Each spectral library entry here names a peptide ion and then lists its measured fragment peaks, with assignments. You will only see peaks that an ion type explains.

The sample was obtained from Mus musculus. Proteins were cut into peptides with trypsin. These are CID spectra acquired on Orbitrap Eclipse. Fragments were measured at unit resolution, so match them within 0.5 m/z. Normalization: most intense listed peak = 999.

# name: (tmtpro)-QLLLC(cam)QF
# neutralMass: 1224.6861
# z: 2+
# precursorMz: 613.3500
276.21|112 "y2-H2O"
433.25|139 "b1"
454.29|551 "y3"
546.64|189 "b2"
547.45|82 "b2 iso1"
567.35|170 "y4"
604.27|375 "p-H2O^2+"
659.53|423 "b3"
680.56|83 "y5"
772.55|999 "b4"
773.51|80 "b4 iso1"
793.35|154 "y6"
932.50|369 "b5"
Certainty: secure

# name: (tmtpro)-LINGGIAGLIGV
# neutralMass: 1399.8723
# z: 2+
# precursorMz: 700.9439
288.15|90 "y3"
529.43|57 "y6"
531.35|58 "b2"
628.32|50 "b3-NH3"
642.41|999 "y7"
691.95|181 "p-H2O^2+"
759.53|39 "b5"
872.61|87 "b6"
943.58|127 "b7"
1000.62|85 "b8"
1113.66|300 "b9"
Certainty: secure

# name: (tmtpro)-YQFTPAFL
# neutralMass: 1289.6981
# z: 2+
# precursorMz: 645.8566
279.09|88 "y2"
447.37|620 "y4"
468.44|27 "b1"
548.21|33 "y5"
596.37|35 "b2"
636.83|281 "p-H2O^2+"
743.30|72 "b3"
826.49|28 "b4-H2O"
844.45|999 "b4"
845.34|52 "b4 iso1"
1012.49|330 "b6"
Certainty: secure

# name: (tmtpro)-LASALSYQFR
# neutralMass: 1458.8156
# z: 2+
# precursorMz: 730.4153
305.17|203 "y2-NH3"
418.35|454 "b1"
489.38|218 "b2"
647.31|137 "b4"
700.22|241 "y5"
721.36|422 "p-H2O^2+"
760.47|314 "b5"
829.55|174 "b6-H2O"
866.49|213 "y7-H2O"
884.47|194 "y7"
971.44|373 "y8"
992.51|179 "b7-H2O"
1042.47|999 "y9"
1043.41|139 "y9 iso1"
1138.59|162 "b8"
Certainty: secure